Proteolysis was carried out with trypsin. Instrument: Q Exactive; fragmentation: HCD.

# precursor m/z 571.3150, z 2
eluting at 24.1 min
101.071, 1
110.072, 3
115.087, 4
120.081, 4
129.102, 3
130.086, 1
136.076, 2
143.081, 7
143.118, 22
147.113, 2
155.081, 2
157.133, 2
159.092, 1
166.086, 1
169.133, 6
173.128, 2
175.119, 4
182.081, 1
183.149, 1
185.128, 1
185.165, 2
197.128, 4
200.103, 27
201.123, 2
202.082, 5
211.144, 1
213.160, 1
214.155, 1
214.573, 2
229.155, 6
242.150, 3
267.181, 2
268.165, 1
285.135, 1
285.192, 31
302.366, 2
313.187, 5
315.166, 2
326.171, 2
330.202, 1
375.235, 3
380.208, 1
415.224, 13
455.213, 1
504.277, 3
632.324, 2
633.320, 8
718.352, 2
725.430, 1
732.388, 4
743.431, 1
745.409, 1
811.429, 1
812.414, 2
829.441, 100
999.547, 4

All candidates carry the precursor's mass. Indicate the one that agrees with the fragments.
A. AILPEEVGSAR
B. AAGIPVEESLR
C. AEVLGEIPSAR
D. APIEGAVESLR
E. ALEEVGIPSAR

AAGIPVEESLR (B).

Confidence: near certain
Interpreted peaks:
| m/z | ion |
|---|---|
| 115.087 | a2 |
| 143.081 | b2 |
| 169.133 | int. PV-28 |
| 173.128 | int. SL-28 |
| 175.119 | y1 |
| 183.149 | int. IP-28 |
| 197.128 | int. PV |
| 200.103 | b3 |
| 201.123 | int. SL |
| 211.144 | int. IP |
| 242.150 | int. AGI |
| 268.165 | int. GIP |
| 285.192 | a4 |
| 313.187 | b4 |
| 326.171 | int. PVE |
| 375.235 | y3 |
| 415.224 | y7(2+) |
| 455.213 | int. PVEE |
| 504.277 | y4 |
| 633.320 | y5 |
| 732.388 | y6 |
| 811.429 | y7-18 |
| 812.414 | y7-17 |
| 829.441 | y7 |
| 999.547 | y9 |